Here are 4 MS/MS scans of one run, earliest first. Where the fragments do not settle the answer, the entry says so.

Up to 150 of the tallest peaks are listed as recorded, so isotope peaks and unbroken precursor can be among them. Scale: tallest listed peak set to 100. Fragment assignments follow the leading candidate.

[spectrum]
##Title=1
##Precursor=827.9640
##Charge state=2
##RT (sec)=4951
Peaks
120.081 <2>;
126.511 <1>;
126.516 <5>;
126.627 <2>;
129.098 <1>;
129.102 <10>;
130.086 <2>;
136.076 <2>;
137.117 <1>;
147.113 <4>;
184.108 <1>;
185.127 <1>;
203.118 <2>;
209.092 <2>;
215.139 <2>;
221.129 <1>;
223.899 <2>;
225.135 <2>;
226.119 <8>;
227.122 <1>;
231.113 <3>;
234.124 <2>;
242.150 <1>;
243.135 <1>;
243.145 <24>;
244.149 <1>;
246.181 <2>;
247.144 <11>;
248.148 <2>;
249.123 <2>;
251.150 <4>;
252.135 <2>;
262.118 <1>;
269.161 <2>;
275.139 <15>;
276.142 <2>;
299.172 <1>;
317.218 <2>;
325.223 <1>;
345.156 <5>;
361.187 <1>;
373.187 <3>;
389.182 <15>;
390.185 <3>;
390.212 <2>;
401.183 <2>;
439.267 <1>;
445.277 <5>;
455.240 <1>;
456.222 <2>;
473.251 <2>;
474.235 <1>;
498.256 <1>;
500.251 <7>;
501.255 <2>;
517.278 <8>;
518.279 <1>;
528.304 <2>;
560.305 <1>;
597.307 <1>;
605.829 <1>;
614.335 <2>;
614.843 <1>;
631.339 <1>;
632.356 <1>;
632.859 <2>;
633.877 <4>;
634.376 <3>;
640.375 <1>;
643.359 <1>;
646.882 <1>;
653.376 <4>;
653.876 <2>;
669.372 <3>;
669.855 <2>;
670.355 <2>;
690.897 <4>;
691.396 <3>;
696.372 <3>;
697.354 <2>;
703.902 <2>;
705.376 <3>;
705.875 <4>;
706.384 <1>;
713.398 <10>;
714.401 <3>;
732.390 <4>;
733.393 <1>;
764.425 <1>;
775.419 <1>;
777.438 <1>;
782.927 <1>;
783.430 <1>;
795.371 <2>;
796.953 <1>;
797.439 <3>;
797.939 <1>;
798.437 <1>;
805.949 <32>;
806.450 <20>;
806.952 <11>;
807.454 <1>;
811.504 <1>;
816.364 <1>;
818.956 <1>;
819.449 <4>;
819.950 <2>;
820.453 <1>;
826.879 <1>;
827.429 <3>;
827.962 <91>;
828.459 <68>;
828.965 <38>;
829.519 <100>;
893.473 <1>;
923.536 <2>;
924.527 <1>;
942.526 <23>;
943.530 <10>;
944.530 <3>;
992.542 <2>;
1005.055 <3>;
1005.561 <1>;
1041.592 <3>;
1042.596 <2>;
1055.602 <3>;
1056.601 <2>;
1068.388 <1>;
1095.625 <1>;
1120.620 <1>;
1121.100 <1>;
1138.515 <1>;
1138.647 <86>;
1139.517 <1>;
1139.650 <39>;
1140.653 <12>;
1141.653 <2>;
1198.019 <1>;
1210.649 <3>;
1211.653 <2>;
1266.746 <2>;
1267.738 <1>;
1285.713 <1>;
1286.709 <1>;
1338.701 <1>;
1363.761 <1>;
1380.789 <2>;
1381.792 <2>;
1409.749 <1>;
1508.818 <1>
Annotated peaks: Imm-F at 120.081, y1-H2O at 129.102, y1-NH3 at 130.086, y1 at 147.113, internal IT at 215.139, internal FN-CO at 234.124, internal NK at 243.145, internal NK isotope at 244.149, y2 at 246.181, a2 at 247.144, a2 isotope at 248.148, internal FN at 262.118, b2 at 275.139, b2 isotope at 276.142, internal QAV at 299.172, y3 at 317.218, internal KPV at 325.223, a3 at 361.187, b3 at 389.182, b3 isotope at 390.185, internal FNK at 390.212, internal NKPV at 439.267, y4 at 445.277, internal PITAD at 498.256, b4-NH3 at 500.251, b4-NH3 isotope at 501.255, b4 at 517.278, b4 isotope at 518.279, y5 at 560.305, b5-NH3 at 597.307, b11²⁺ at 605.829, b5 at 614.335, y6 at 631.339, y12²⁺ at 633.877, y12²⁺ isotope at 634.376, b12²⁺ at 669.855, b12²⁺ isotope at 670.355, y13²⁺ at 690.897, y13²⁺ isotope at 691.396, b6-NH3 at 696.372, b13²⁺ at 705.376, b13²⁺ isotope at 705.875, b6 at 713.398, b6 isotope at 714.401, y7 at 732.390, y7 isotope at 733.393, y14²⁺ at 764.425, prec-H2O²⁺ at 818.956, prec-NH3²⁺ at 819.449, prec-NH3²⁺ isotope at 819.950, prec-NH3²⁺ 2nd isotope at 820.453, prec²⁺ at 827.962, prec²⁺ isotope at 828.459, prec²⁺ 2nd isotope at 828.965, b8 at 923.536, y9 at 942.526, y9 isotope at 943.530, y9 2nd isotope at 944.530, y10 at 1041.592, y10 isotope at 1042.596, b10 at 1095.625, y11 at 1138.647, y11 isotope at 1139.650, y11 2nd isotope at 1140.653, y11 3rd isotope at 1141.653, b11 at 1210.649, b11 isotope at 1211.653, y12 at 1266.746, b12 at 1338.701, y13-NH3 at 1363.761, y13 at 1380.789, y13 isotope at 1381.792, b13 at 1409.749, b14 at 1508.818
Leading candidate: [Delta:H(2)C(2)]-TFNKPVPITADQAVK - very low

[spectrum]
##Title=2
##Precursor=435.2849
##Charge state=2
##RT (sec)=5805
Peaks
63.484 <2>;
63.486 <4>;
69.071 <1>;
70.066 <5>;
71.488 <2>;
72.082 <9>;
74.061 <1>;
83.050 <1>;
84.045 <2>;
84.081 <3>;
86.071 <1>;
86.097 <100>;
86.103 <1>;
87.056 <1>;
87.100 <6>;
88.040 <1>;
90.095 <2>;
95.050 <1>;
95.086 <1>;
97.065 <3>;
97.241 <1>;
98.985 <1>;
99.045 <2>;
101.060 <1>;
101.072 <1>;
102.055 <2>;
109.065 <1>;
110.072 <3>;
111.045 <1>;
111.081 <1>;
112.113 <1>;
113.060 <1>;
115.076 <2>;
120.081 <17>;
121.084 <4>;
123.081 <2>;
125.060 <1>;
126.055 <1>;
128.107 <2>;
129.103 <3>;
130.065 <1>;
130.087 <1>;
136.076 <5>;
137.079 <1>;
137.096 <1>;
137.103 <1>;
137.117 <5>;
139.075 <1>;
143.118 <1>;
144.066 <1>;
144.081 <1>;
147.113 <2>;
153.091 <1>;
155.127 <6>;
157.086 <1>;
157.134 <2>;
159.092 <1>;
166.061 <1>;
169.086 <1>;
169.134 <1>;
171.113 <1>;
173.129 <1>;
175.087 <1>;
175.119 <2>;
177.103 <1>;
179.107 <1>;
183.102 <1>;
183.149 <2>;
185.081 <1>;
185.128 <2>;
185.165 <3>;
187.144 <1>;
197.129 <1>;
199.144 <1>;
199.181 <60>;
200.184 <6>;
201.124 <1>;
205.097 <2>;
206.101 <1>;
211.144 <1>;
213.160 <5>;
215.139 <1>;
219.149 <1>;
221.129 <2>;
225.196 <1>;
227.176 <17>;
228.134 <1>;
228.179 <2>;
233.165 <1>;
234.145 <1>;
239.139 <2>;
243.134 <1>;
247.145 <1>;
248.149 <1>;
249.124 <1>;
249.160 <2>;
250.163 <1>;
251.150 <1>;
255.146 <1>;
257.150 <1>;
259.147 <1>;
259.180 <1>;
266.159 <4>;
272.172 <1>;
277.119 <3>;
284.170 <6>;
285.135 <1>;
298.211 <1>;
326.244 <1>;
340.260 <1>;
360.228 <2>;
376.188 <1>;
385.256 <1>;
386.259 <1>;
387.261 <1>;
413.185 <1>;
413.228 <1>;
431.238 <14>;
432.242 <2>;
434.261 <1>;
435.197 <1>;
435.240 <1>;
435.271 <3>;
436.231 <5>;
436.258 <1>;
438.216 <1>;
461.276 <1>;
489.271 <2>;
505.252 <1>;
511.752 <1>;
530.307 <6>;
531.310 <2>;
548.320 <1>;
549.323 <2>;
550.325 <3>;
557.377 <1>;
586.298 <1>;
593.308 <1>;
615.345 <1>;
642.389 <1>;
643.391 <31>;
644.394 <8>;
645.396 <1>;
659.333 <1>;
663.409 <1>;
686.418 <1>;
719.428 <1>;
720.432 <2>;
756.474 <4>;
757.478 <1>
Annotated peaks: Imm-V at 72.082, Imm-E-H2O at 84.045, Imm-L/I at 86.097, Imm-L/I isotope at 87.100, Imm-E at 102.055, Imm-F at 120.081, Imm-F isotope at 121.084, y1-H2O at 137.117, y1 at 155.127, internal LV-CO at 185.165, a2 at 199.181, a2 isotope at 200.184, internal LV at 213.160, internal VF-CO at 219.149, b2 at 227.176, b2 isotope at 228.179, internal VF at 247.145, internal FE-CO at 249.124, y2-H2O at 266.159, internal FE at 277.119, y2 at 284.170, internal ILV at 326.244, b3 at 340.260, internal LVF at 360.228, internal VFE at 376.188, y3-H2O at 413.228, y3 at 431.238, y3 isotope at 432.242, internal LVFE at 489.271, y4 at 530.307, y4 isotope at 531.310, y5 at 643.391, y5 isotope at 644.394, y5 2nd isotope at 645.396, y6 at 756.474, y6 isotope at 757.478
Leading candidate: LILVFEK[Label:13C(6)15N(2)] - very high
Calculated mass: 868.5513 Da
Precursor mass error: +4.5 ppm
Share of listed intensity explained: 70%
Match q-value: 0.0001
From protein: LD41978p (Dmel\CG11964, Q9VHJ7)
Protein's organism: Drosophila melanogaster

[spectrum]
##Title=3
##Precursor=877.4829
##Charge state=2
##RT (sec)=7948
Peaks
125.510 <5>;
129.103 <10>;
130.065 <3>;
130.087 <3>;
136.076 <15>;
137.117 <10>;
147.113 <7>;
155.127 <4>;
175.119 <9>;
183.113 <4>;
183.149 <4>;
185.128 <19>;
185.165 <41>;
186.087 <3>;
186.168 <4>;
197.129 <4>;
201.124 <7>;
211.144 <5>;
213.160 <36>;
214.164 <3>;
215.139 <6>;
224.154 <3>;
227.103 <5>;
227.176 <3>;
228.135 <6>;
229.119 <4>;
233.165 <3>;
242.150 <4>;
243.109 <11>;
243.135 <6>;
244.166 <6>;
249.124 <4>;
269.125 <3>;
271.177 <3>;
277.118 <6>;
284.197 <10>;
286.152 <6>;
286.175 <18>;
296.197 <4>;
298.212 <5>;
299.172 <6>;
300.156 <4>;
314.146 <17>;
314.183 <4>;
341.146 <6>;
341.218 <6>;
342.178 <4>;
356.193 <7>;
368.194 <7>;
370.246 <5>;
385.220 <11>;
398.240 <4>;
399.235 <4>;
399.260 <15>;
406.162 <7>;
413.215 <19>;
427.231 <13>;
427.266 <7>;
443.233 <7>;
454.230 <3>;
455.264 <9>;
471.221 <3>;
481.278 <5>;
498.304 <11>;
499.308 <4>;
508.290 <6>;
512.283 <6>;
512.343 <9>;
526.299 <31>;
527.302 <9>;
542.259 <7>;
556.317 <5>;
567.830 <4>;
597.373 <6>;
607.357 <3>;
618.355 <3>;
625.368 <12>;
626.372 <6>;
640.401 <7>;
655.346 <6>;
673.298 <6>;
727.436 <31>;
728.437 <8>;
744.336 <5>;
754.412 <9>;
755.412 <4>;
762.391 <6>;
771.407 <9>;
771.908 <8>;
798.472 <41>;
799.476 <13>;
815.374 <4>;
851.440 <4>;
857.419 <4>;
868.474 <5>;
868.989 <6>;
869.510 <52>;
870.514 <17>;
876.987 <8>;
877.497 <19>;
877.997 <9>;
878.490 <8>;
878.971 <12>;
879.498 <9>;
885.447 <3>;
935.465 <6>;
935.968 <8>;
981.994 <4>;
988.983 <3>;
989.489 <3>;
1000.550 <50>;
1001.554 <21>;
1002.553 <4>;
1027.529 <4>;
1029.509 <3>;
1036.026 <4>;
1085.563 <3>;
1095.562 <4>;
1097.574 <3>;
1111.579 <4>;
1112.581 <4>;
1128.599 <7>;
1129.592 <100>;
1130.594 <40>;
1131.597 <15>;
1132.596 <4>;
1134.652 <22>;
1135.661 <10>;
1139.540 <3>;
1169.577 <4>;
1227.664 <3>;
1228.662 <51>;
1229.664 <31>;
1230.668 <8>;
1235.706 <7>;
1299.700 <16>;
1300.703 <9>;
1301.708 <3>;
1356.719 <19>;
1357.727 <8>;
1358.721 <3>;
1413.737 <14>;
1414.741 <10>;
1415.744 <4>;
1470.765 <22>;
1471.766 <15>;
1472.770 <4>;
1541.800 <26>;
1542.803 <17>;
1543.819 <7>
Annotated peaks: y1 at 185.128, a2 at 185.165, internal AGG at 186.087, a2 isotope at 186.168, internal LT-H2O at 197.129, internal VE-CO at 201.124, b2 at 213.160, b2 isotope at 214.164, internal LT at 215.139, internal LL at 227.176, internal VAG at 228.135, internal VE at 229.119, internal QL at 242.150, internal AGGG at 243.109, b3 at 284.197, y2 at 286.175, internal AVE at 300.156, b4 at 341.218, a5 at 370.246, b5 at 398.240, y3 at 399.260, a6 at 427.266, b6 at 455.264, a7 at 498.304, a7 isotope at 499.308, b7-H2O at 508.290, y4 at 512.343, b7 at 526.299, b7 isotope at 527.302, a8 at 597.373, b8-H2O at 607.357, b8 at 625.368, b8 isotope at 626.372, y5 at 640.401, y6 at 727.436, y6 isotope at 728.437, b9 at 754.412, b9 isotope at 755.412, y16-H2O²⁺ at 762.391, y16²⁺ at 771.407, y16²⁺ isotope at 771.908, y7 at 798.472, y7 isotope at 799.476, prec-H2O²⁺ at 868.474, y8 at 869.510, y8 isotope at 870.514, b10 at 885.447, y9 at 1000.550, y9 isotope at 1001.554, y9 2nd isotope at 1002.553, b12 at 1027.529, y10-H2O at 1111.579, y10-H2O isotope at 1112.581, y10 at 1129.592, y10 isotope at 1130.594, y10 2nd isotope at 1131.597, y10 3rd isotope at 1132.596, y11 at 1228.662, y11 isotope at 1229.664, y11 2nd isotope at 1230.668, y12 at 1299.700, y12 isotope at 1300.703, y12 2nd isotope at 1301.708, y13 at 1356.719, y13 isotope at 1357.727, y13 2nd isotope at 1358.721, y14 at 1413.737, y14 isotope at 1414.741, y14 2nd isotope at 1415.744, y15 at 1470.765, y15 isotope at 1471.766, y15 2nd isotope at 1472.770, y16 at 1541.800, y16 isotope at 1542.803, y16 2nd isotope at 1543.819
Leading candidate: LVAGGGAVEMAASQLLTR[Label:13C(6)15N(4)] - very high
Calculated mass: 1752.9432 Da
Precursor mass error: +4.6 ppm
Share of listed intensity explained: 69%
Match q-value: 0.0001
From protein: T-complex protein 1 subunit gamma (CCT3, P48605)
Protein's organism: Drosophila melanogaster

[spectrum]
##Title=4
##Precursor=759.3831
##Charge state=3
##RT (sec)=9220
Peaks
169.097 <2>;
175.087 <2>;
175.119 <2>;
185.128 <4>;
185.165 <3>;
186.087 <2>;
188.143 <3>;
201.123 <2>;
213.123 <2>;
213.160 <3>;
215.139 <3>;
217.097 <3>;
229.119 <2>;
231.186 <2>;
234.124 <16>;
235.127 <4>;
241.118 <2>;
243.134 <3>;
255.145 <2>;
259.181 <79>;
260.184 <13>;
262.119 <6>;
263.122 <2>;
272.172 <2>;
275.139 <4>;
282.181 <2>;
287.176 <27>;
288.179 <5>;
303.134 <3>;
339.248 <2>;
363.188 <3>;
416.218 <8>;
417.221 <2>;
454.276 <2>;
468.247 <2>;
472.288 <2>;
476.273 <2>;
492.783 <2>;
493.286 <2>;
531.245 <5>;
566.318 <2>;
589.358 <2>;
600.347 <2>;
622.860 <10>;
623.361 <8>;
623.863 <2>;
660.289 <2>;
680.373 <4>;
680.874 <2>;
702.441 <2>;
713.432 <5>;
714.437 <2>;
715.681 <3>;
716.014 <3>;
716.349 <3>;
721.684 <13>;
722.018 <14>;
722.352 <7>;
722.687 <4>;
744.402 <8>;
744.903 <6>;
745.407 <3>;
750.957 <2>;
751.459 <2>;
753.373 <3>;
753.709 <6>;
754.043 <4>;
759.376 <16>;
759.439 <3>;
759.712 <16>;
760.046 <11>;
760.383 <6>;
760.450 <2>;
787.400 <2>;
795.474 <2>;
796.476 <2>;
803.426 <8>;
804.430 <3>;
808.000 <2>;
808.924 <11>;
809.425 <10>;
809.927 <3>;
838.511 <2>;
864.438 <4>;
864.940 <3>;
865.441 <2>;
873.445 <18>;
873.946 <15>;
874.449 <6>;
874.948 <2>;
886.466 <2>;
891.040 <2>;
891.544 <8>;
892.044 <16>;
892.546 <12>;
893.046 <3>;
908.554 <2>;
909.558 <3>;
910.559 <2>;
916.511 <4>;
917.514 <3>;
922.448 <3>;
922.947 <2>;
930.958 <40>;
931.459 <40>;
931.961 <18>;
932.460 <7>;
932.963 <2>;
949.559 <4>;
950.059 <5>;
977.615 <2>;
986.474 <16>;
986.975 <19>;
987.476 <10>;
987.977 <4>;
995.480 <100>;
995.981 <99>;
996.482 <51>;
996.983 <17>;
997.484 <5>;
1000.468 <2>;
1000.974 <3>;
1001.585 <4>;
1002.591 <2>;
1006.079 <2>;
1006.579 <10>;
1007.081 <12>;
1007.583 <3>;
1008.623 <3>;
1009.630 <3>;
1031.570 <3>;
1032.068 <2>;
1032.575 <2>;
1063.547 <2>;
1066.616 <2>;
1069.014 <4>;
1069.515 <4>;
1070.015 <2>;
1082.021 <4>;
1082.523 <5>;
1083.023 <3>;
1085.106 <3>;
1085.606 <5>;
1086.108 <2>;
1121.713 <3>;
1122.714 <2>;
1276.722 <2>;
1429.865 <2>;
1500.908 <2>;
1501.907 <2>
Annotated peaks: y1 at 175.119, internal SL at 201.123, internal DL at 229.119, y2-NH3 at 255.145, a2 at 259.181, a2 isotope at 260.184, y2 at 272.172, b2 at 287.176, b2 isotope at 288.179, b3 at 416.218, b3 isotope at 417.221, y4-H2O at 454.276, y4 at 472.288, y8²⁺ at 492.783, y8²⁺ isotope at 493.286, b4 at 531.245, y9²⁺ at 566.318, y5 at 600.347, y10²⁺ at 622.860, y10²⁺ isotope at 623.361, y10²⁺ 2nd isotope at 623.863, b5 at 660.289, y11²⁺ at 680.373, y11²⁺ isotope at 680.874, y6 at 713.432, y6 isotope at 714.437, y12²⁺ at 744.402, y12²⁺ isotope at 744.903, y12²⁺ 2nd isotope at 745.407, prec-H2O³⁺ at 753.373, prec-NH3³⁺ at 753.709, prec-NH3³⁺ isotope at 754.043, prec³⁺ at 759.376, prec³⁺ isotope at 759.712, prec³⁺ 2nd isotope at 760.046, prec³⁺ 3rd isotope at 760.383, y13²⁺ at 808.924, y13²⁺ isotope at 809.425, y13²⁺ 2nd isotope at 809.927, y14-H2O²⁺ at 864.438, y14-H2O²⁺ isotope at 864.940, y14-H2O²⁺ 2nd isotope at 865.441, y14²⁺ at 873.445, y14²⁺ isotope at 873.946, y14²⁺ 2nd isotope at 874.449, y14²⁺ 3rd isotope at 874.948, y15-NH3²⁺ at 922.448, y15-NH3²⁺ isotope at 922.947, y15²⁺ at 930.958, y15²⁺ isotope at 931.459, y15²⁺ 2nd isotope at 931.961, y15²⁺ 3rd isotope at 932.460, y16-H2O²⁺ at 986.474, y16-H2O²⁺ isotope at 986.975, y16-H2O²⁺ 2nd isotope at 987.476, y16-H2O²⁺ 3rd isotope at 987.977, y16²⁺ at 995.480, y16²⁺ isotope at 995.981, y16²⁺ 2nd isotope at 996.482, y16²⁺ 3rd isotope at 996.983, y17²⁺ at 1069.014, y17²⁺ isotope at 1069.515, y17²⁺ 2nd isotope at 1070.015
Leading candidate: [Delta:H(2)C(2)]-LFEDEEQDLFRDLQSLPR - moderate

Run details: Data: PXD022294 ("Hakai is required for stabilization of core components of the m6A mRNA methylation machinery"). The sample comes from Drosophila melanogaster. Experimental condition: strain: S2R+; material: cells; silac mix: Hakai knockdown (heavy) vs lacZ control knockdown (light), forward. Enzyme used for proteolysis: trypsin. Spectra were recorded on Q Exactive Plus using HCD fragmentation.